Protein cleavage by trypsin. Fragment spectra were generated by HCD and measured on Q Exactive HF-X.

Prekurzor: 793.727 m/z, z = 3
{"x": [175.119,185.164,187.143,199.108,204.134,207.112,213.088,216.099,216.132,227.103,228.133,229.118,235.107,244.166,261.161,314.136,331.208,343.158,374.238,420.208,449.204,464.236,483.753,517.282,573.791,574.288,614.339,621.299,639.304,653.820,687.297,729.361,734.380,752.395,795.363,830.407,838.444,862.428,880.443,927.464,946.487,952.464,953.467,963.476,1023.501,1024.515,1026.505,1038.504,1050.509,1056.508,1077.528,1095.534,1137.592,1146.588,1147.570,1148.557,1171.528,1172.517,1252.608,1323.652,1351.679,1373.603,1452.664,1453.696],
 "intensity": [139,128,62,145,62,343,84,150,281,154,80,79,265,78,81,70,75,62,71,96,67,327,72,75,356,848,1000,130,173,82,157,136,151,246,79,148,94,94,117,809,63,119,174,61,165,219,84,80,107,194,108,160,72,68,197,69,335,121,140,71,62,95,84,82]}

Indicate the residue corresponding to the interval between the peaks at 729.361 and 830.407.
The observed gap, 101.046, agrees with the residue mass of threonine (T), 101.048.

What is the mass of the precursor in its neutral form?
Result 2378.159 Da; calc: (m/z − 1.00728) × 3.

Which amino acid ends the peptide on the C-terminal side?
Residue: arginine (R).

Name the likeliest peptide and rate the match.
ETISHAIQTNLDEPTDPWGVR
Conf.: 0.99
Also possible: none close

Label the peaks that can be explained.
614.339 y5+; 927.464 y8+; 1171.528 y10+; 464.236 y8++; 752.395 b7+; 1056.508 y9+; 639.304 b6+; 1095.534 b10+; 227.103 int(EP); 734.380 b7-H2O+; 830.407 y7+; 199.108 int(PT); 175.119 y1+; 729.361 y6+; 621.299 b6-H2O+; 880.443 b8+; 1077.528 b10-H2O+; 862.428 b8-H2O+; 213.088 b2-H2O+; 1452.664 b13+; 653.820 b12-NH3++; 228.133 int(NL); 1038.504 y9-H2O+; 229.118 int(LD); 517.282 y4+; 331.208 y3+; 1323.652 b12+; 314.136 int(PTD); 343.158 int(NLD); 963.476 b9-H2O+

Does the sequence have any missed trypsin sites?
None present.

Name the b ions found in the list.
b6, b7, b8, b10, b12 and b13.

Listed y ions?
y1, y3, y4, y5, y6, y7, y8, y9 and y10.

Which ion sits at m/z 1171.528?
m/z 1171.528 = y10+; the last 10 residues (DEPTDPWGVR), charge 1+.